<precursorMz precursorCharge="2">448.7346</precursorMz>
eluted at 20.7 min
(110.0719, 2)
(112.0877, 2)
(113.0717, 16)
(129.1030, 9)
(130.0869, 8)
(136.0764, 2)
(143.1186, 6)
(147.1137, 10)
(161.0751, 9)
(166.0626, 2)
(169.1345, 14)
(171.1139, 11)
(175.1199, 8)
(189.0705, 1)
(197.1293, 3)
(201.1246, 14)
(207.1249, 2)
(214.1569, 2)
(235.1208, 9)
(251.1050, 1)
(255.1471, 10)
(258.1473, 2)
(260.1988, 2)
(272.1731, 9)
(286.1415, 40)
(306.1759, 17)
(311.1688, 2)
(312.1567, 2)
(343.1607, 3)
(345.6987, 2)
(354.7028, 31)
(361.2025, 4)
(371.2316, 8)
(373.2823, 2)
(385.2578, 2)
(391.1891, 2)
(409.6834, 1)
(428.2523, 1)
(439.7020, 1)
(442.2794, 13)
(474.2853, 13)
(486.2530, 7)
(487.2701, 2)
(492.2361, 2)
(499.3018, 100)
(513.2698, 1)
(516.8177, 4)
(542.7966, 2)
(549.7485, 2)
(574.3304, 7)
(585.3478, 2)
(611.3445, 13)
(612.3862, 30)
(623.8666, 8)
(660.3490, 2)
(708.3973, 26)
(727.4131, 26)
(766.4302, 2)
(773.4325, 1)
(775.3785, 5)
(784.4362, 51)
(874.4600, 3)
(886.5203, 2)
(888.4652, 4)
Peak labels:
- y1 +R, 175.12
- y2 +W, 361.20
- y3 +L, 474.29
- y4 +H, 611.34
- y4++, 306.18
- y5 +P, 708.40
- y5++, 354.70
- b2 +GM, 189.07
- a2, 161.08
- imm. H, 110.07
- imm. R-NH3, 112.09
Sequences that fit:
  GMPHLWR: 0.95
Modified residues: none
Monoisotopic mass: 895.4487 Da
Cleavages seen: 5 of 6
Precursor neutral mass: 895.455 Da
Residues the ladder does not order: G1-M2
Likely interfering peptide: LGDIGGIPR, 2+, precursor 449.26. Ions: b2 171.11, y2 272.17, b3 286.14, y3 385.26, y4 442.28, y5 499.30, b6 513.27, y6 612.39, y7 727.41, y8 784.44

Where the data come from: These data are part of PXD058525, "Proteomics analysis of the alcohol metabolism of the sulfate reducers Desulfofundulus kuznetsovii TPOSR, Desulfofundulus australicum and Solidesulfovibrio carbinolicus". The sample: material: cells; genotype: wild type; treatment: electron donor: ethanol; dose: 20 mM; medium: sulfate basal medium with cobalt and vitamin B12; time: mid-exponential phase. Proteins were digested with trypsin. The mass spectrometer used was Orbitrap Exploris 480, with HCD as the fragmentation method.